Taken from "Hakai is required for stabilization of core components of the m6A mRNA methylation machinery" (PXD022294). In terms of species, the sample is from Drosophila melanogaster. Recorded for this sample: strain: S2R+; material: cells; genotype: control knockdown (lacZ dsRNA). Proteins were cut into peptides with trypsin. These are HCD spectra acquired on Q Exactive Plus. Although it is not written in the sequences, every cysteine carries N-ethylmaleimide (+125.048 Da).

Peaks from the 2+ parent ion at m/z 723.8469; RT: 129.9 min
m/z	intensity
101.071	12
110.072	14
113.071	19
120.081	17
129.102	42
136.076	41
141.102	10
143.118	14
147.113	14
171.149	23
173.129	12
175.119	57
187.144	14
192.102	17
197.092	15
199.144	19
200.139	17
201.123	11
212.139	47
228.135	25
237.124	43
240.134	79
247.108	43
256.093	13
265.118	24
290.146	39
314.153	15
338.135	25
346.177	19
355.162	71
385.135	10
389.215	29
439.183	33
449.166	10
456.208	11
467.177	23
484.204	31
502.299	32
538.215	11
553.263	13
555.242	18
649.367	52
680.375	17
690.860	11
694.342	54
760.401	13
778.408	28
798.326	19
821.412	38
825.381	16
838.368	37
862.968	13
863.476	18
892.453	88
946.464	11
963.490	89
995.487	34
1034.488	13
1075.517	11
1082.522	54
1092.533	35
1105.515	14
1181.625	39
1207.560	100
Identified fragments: y1 = 175.119, y2 = 290.146, y3 = 389.215, y4 = 502.299, y5 = 649.367, y6 = 778.408, y7 = 892.453, y8 = 963.490, y9 = 1092.533, y10 = 1207.560, b2 = 240.134, b3 = 355.162, b4 = 484.204, b5 = 555.242, b7 = 798.326, y6-H2O = 760.401, y8-NH3 = 946.464, b3-NH3 = 338.135, b4-NH3 = 467.177, b5-NH3 = 538.215, a2 = 212.139, a4 = 456.208, imm. F = 120.081
Peptide: (+26.02)-VNDEANEFLVDR (85%)
Calculated monoisotopic mass: 1445.6787 Da
Order not fixed by the main ion series: V1-N2